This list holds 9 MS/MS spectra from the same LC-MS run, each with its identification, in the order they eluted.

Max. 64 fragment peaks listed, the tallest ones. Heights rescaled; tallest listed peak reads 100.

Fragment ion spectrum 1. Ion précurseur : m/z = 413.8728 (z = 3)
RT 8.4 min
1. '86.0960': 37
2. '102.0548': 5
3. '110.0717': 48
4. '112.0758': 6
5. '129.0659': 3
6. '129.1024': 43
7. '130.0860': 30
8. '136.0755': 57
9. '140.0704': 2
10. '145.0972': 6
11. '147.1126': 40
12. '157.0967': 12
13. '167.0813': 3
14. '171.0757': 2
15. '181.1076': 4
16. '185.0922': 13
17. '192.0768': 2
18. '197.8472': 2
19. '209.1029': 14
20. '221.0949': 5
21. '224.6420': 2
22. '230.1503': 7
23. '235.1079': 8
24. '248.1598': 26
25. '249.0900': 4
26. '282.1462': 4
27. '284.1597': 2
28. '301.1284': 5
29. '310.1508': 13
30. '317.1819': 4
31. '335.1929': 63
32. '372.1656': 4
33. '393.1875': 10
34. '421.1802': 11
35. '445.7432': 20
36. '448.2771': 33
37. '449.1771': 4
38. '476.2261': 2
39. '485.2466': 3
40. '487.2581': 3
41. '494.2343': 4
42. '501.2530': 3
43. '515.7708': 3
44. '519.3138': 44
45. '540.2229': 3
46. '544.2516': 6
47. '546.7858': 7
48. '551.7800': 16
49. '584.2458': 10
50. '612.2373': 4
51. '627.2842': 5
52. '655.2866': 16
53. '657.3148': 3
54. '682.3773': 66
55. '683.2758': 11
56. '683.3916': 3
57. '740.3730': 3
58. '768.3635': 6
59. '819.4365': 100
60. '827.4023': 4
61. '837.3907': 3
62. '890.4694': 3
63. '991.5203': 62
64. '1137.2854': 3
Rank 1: M(ox)TTAHYAISTK
Reliability: high, 99%
Modified residues: oxidation on M1; Bonds covered: 10 of 10
Fragment matches: 86.10 [immonium L/I], 110.07 [immonium H], 129.10 [y1-H2O], 130.09 [y1-NH3], 136.08 [immonium Y], 147.11 [y1], 181.11 [int. AH-CO], 185.09 [b2-CH4SO], 209.10 [int. AH], 221.09 [a2], 224.64 [y4^2+], 230.15 [y2-H2O], 235.11 [int. YA], 248.16 [y2], 249.09 [b2], 301.13 [int. HY], 310.15 [int. TAH], 317.18 [y3-H2O], 335.19 [y3], 372.17 [int. AHY], 445.74 [y8^2+], 448.28 [y4], 487.26 [y9-H2O^2+], 494.23 [b5-CH4SO], 519.31 [y5], 540.22 [b5-H2O], 546.79 [y10^2+], 682.38 [y6], 819.44 [y7], 890.47 [y8], 991.52 [y9]

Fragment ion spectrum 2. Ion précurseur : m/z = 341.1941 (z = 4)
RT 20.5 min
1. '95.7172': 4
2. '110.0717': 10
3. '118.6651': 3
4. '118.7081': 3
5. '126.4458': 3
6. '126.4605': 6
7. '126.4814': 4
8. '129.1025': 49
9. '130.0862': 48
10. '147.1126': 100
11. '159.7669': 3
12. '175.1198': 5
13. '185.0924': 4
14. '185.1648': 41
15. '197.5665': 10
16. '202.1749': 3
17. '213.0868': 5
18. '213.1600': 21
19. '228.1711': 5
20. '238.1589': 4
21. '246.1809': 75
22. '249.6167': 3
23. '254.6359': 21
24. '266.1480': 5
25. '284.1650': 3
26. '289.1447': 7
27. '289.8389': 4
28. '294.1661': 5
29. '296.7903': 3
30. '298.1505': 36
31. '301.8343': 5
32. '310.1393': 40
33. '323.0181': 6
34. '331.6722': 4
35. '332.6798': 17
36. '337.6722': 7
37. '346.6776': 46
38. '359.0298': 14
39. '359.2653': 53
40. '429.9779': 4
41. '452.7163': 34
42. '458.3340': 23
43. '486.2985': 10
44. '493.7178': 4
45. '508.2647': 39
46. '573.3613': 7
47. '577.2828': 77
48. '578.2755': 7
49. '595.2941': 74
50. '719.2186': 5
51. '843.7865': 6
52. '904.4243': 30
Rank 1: HRVDSPPDVLVK
Reliability: high, 99%
Modified residues: none; Bonds covered: 9 of 11
Fragment matches: 110.07 [immonium H], 129.10 [y1-H2O], 130.09 [y1-NH3], 147.11 [y1], 185.09 [int. SP], 185.16 [int. VL-CO], 213.09 [int. PD], 213.16 [int. VL], 228.17 [y2-H2O], 246.18 [y2], 254.64 [b4^2+], 289.14 [b5-H2O^2+], 294.17 [b2], 298.15 [b5^2+], 310.14 [int. PPD], 337.67 [b6-H2O^2+], 346.68 [b6^2+], 359.27 [y3], 452.72 [b8^2+], 458.33 [y4], 508.26 [b4], 573.36 [y5], 577.28 [b5-H2O], 595.29 [b5], 904.42 [b8]

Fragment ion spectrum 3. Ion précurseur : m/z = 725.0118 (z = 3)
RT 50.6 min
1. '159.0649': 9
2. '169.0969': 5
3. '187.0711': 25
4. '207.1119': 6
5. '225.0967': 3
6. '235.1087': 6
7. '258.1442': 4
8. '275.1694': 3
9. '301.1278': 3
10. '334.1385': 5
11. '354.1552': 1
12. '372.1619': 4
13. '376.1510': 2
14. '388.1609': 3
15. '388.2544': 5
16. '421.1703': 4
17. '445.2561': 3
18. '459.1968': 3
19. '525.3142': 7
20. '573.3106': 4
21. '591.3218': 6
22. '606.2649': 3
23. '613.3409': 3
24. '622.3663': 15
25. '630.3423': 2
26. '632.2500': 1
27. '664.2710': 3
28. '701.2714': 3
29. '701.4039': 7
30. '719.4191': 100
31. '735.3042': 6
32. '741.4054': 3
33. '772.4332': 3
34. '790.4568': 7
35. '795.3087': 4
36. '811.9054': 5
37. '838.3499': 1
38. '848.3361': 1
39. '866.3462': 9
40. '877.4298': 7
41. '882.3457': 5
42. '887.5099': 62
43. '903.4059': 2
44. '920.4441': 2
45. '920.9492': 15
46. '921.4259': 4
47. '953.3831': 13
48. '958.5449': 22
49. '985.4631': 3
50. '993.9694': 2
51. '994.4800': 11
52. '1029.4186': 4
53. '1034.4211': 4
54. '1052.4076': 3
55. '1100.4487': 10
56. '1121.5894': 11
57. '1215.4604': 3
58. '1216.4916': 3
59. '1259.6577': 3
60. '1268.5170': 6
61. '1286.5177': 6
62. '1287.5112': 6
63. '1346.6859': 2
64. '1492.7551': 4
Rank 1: GEFSMEFSHYAPAPPHLQK
Reliability: high, 99%
Modified residues: none; Bonds covered: 13 of 18
Fragment matches: 169.10 [int. AP], 187.07 [b2], 207.11 [int. FS-CO], 225.10 [int. SH], 235.11 [int. FS], 258.14 [y2-NH3], 275.17 [y2], 301.13 [int. HY], 334.14 [b3], 388.16 [int. SHY], 388.25 [y3], 421.17 [b4], 445.26 [int. PPHL], 459.20 [int. SHYA], 525.31 [y4], 573.31 [int. PPHLQ], 613.34 [int. PAPPHL], 622.37 [y5], 719.42 [y6], 790.46 [y7], 887.51 [y8], 920.44 [y16^2+], 958.54 [y9], 985.46 [y17-NH3^2+], 993.97 [y17^2+], 1052.41 [b9], 1215.46 [b10], 1268.52 [b11-H2O], 1286.52 [b11], 1287.51 [b11 M+1], 1492.76 [y13]

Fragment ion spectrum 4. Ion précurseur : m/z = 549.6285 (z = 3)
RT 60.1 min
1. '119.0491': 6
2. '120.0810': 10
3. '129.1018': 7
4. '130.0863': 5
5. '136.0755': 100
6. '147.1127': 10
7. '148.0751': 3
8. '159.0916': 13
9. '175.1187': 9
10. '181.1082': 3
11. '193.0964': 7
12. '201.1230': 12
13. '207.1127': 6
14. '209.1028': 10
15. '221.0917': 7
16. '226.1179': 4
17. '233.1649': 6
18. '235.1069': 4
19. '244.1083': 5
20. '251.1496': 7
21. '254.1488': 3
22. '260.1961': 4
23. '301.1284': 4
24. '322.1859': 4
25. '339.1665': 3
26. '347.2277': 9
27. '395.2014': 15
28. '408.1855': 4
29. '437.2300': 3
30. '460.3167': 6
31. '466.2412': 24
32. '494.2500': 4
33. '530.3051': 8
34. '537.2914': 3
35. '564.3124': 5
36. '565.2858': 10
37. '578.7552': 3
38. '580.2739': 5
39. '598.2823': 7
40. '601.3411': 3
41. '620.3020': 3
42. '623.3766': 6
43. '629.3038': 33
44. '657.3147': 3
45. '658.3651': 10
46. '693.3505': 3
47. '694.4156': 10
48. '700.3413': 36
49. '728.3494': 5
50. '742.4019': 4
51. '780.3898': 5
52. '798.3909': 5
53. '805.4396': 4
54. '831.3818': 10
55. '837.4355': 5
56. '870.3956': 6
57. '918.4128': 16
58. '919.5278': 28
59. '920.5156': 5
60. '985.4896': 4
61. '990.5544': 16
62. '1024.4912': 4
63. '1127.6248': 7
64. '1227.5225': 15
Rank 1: YGWLHAPQAYISLK
Reliability: high, 99%
Modified residues: none; Bonds covered: 11 of 13
Fragment matches: 129.10 [y1-H2O], 130.09 [y1-NH3], 136.08 [immonium Y], 147.11 [y1], 159.09 [immonium W], 181.11 [int. HA-CO], 193.10 [a2], 201.12 [int. IS], 207.11 [int. AY-CO], 209.10 [int. HA], 221.09 [b2], 226.12 [int. PQ], 235.11 [int. AY], 244.11 [int. GW], 251.15 [int. LH], 260.20 [y2], 322.19 [int. LHA], 347.23 [y3], 437.23 [int. WLH], 460.32 [y4], 494.25 [int. GWLH], 564.31 [y10^2+], 623.38 [y5], 657.31 [b5], 694.42 [y6], 728.35 [b6], 742.40 [y13^2+], 805.44 [y7-NH3], 919.53 [y8], 990.55 [y9], 1024.49 [b9], 1127.62 [y10]
Further peaks fit a co-eluting peptide: EGLGSATLSMAYAGYR [z=3] - 175.12 [y1], 395.20 [y3], 466.24 [y4], 629.30 [y5], 700.34 [y6], 831.38 [y7], 918.41 [y8]

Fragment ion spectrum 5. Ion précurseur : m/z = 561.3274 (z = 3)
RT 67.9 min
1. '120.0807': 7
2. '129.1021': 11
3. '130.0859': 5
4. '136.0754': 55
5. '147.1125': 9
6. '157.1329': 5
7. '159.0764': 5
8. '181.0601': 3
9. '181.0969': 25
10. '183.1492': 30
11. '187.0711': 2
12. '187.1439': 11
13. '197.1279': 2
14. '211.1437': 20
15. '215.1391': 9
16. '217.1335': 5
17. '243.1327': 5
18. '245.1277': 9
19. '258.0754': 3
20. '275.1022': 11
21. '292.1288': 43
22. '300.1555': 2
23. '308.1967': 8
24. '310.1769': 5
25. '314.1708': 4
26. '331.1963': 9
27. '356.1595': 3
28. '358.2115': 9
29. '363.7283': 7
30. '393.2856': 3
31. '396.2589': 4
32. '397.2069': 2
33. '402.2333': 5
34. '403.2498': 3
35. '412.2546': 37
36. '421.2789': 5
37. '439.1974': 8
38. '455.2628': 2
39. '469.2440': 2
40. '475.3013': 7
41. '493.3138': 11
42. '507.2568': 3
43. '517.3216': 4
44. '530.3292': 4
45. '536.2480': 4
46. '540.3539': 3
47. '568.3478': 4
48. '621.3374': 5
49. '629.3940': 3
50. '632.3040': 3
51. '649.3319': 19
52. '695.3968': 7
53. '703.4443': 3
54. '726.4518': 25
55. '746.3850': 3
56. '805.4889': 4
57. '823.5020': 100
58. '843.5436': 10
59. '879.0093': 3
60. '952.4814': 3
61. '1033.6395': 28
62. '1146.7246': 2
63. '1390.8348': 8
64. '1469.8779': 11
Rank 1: YQFPLPIPPVKAPSK
Reliability: high, 99%
Modified residues: none; Bonds covered: 12 of 14
Fragment matches: 120.08 [immonium F], 129.10 [y1-H2O], 130.09 [y1-NH3], 136.08 [immonium Y], 147.11 [y1], 183.15 [int. PL-CO], 197.13 [int. PV], 211.14 [int. PL], 217.13 [int. FP-CO], 245.13 [int. FP], 275.10 [b2-NH3], 292.13 [b2], 308.20 [int. PLP], 314.17 [y3-NH3], 331.20 [y3], 358.21 [int. FPL], 363.73 [y7^2+], 396.26 [int. PVKA], 402.23 [y4], 403.25 [y8-H2O^2+], 412.25 [y8^2+], 421.28 [int. PLPI], 439.20 [b3], 455.26 [int. FPLP], 493.31 [int. PPVKA], 517.32 [y10^2+], 530.33 [y5], 536.25 [b4], 621.34 [a5], 629.39 [y6], 632.30 [b5-NH3], 649.33 [b5], 726.45 [y7], 746.39 [b6], 805.49 [y8-H2O], 823.50 [y8], 1033.64 [y10], 1146.72 [y11], 1390.83 [y13]

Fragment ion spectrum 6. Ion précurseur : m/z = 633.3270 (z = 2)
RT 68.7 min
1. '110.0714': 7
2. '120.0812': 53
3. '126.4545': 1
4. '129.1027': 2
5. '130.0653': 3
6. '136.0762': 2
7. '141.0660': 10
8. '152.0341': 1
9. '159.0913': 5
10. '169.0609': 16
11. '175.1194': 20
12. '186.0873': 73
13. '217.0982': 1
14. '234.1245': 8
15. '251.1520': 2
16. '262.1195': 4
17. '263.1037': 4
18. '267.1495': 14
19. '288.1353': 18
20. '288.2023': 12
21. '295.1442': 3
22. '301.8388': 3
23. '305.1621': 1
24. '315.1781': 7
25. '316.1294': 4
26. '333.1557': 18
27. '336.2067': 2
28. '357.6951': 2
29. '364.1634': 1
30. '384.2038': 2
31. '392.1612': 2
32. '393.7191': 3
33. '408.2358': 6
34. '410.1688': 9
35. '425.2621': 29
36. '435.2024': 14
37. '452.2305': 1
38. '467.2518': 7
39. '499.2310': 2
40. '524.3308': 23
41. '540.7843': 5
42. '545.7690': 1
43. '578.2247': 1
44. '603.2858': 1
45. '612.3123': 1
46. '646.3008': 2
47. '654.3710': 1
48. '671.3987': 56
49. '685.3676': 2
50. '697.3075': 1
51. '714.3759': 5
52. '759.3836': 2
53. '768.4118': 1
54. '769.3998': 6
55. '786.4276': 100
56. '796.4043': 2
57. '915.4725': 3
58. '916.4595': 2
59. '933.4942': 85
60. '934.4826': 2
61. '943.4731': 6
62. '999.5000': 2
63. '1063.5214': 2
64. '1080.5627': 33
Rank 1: ANFFDFVHIR
Reliability: high, 99%
Modified residues: none; Bonds covered: 8 of 9
Fragment matches: 110.07 [immonium H], 120.08 [immonium F], 169.06 [b2-NH3], 175.12 [y1], 186.09 [b2], 234.12 [int. NF-CO], 251.15 [int. HI], 262.12 [int. NF], 263.10 [int. FD], 267.15 [int. FF-CO], 288.20 [y2], 295.14 [int. FF], 305.16 [a3], 316.13 [b3-NH3], 333.16 [b3], 336.21 [y5^2+], 384.20 [int. FVH], 393.72 [y6^2+], 408.24 [y3-NH3], 410.17 [int. FFD], 425.26 [y3], 467.25 [y7^2+], 499.23 [int. DFVH], 524.33 [y4], 540.78 [y8^2+], 578.22 [b5-NH3], 654.37 [y5-NH3], 671.40 [y5], 768.41 [y6-H2O], 769.40 [y6-NH3], 786.43 [y6], 916.46 [y7-NH3], 933.49 [y7], 1080.56 [y8]

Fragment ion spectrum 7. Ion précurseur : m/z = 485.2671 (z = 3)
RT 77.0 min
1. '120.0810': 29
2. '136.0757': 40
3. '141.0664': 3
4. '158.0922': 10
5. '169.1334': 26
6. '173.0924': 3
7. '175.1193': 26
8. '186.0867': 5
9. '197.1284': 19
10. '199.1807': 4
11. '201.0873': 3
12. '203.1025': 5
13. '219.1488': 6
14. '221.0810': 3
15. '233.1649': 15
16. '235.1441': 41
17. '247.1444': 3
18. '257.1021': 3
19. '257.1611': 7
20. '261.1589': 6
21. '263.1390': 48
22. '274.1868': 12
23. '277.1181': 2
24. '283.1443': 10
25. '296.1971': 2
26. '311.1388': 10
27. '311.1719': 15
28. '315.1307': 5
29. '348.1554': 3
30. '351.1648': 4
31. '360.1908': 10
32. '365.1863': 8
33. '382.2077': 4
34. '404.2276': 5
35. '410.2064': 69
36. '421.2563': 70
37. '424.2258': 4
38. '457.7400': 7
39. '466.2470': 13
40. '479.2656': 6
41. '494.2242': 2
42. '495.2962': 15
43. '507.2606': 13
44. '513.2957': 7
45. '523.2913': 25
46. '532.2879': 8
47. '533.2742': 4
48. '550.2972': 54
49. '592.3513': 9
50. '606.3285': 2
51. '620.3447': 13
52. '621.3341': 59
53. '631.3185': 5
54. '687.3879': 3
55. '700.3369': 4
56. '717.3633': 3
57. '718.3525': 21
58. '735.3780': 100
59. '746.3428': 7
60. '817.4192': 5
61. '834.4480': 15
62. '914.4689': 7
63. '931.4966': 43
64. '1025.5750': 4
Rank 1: VYFLPVNAEFVR
Reliability: high, 99%
Modified residues: none; Bonds covered: 10 of 11
Fragment matches: 120.08 [immonium F], 136.08 [immonium Y], 158.09 [y1-NH3], 169.13 [int. PV-CO], 173.09 [int. AE-CO], 175.12 [y1], 186.09 [int. NA], 197.13 [int. PV], 201.09 [int. AE], 219.15 [int. FV-CO], 233.16 [int. FL-CO], 235.14 [a2], 247.14 [int. FV], 257.16 [y2-NH3], 261.16 [int. FL], 263.14 [b2], 274.19 [y2], 277.12 [int. EF], 283.14 [int. YF-CO], 311.14 [int. YF], 311.17 [y5^2+], 315.13 [int. NAE], 348.16 [int. AEF], 382.21 [a3], 404.23 [y3-NH3], 410.21 [b3], 421.26 [y3], 424.23 [int. YFL], 457.74 [y8-NH3^2+], 466.25 [y8^2+], 479.27 [prec-H2O^3+], 495.30 [a4], 523.29 [b4], 532.29 [y4-H2O], 533.27 [y4-NH3], 550.30 [y4], 592.35 [a5], 620.34 [b5], 621.33 [y5], 717.36 [y6-H2O], 718.35 [y6-NH3], 735.38 [y6], 817.42 [y7-NH3], 834.45 [y7], 914.47 [y8-NH3], 931.50 [y8]

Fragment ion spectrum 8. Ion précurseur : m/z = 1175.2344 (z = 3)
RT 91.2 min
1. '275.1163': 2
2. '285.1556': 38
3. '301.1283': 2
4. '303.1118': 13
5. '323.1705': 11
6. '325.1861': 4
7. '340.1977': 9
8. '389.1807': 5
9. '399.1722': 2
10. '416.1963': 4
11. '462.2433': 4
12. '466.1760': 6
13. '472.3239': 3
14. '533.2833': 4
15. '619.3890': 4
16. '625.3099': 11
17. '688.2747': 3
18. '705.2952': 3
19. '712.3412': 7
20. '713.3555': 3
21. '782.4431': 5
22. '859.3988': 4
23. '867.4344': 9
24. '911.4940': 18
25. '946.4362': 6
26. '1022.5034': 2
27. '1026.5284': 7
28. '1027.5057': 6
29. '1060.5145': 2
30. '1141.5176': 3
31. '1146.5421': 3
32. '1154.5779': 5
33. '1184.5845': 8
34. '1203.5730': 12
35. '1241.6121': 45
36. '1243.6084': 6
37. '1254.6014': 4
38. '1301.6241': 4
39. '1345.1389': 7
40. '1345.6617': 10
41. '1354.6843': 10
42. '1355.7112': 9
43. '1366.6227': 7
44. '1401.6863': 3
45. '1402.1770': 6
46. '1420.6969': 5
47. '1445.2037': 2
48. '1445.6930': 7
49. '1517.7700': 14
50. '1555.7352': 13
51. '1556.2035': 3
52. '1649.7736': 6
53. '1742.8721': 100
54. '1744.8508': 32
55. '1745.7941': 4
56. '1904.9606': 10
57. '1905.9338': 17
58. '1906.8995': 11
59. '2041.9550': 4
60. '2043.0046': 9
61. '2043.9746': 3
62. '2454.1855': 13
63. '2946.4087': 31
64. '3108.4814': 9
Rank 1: INGMYGSLSFSPVQHYPQYISQDEYFALLR
Reliability: high, 99%
Modified residues: none; Bonds covered: 16 of 29
Fragment matches: 285.16 [b3], 301.13 [int. HY], 303.11 [int. NGM], 325.19 [int. PVQ], 389.18 [int. YPQ], 399.17 [b4-NH3], 416.20 [b4], 462.24 [int. PVQH], 466.18 [int. NGMY], 472.32 [y4], 619.39 [y5], 625.31 [int. PVQHY], 705.30 [b7-H2O], 782.44 [y6], 911.49 [y7], 1026.53 [y8], 1154.58 [y9], 1241.61 [y10], 1254.60 [b12], 1354.68 [y11], 1517.77 [y12], 1742.87 [y14], 1905.93 [y15], 2043.00 [y16], 2454.19 [y20], 3108.48 [y26]

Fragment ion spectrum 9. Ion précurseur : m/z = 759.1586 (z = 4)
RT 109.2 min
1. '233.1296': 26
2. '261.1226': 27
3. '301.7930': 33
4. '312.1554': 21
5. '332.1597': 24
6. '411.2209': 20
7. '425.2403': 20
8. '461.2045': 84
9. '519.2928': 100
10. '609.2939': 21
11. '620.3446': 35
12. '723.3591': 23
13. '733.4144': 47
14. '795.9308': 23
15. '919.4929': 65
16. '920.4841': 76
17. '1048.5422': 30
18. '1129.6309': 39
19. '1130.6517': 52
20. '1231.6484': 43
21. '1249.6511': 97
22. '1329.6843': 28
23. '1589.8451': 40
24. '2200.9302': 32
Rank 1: (pyro)-QSIITPRPGDLSPVPYAEPLWLTPQFK
Reliability: fairly high, 90%
Modified residues: cyclisation to pyroglutamate on the N-terminus; Bonds covered: 9 of 26
Fragment matches: 233.13 [int. PY-CO], 261.12 [int. PY], 312.16 [b3], 332.16 [int. PYA], 411.22 [int. AEPL], 425.24 [b4], 461.20 [int. PYAE], 519.29 [y4], 620.34 [y5], 733.41 [y6], 919.49 [y7], 1048.54 [b10], 1129.63 [y9], 1231.65 [b12-NH3], 1249.65 [b23-NH3^2+], 1589.85 [y13]

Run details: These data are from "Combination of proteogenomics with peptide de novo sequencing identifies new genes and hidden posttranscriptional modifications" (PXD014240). The biological source of the sample is Sordaria macrospora. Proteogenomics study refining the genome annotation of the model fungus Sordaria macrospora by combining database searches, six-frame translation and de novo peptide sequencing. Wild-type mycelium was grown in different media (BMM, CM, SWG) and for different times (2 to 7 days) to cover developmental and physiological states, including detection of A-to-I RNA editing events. Sample details: strain: R19027 (wild type); genotype: wild type; genome: PRJNA391581; material: mycelium; time: 7 days; medium: BMM liquid medium; method: trypsin digestion, pH 8. The protein sample was treated with trypsin for digestion.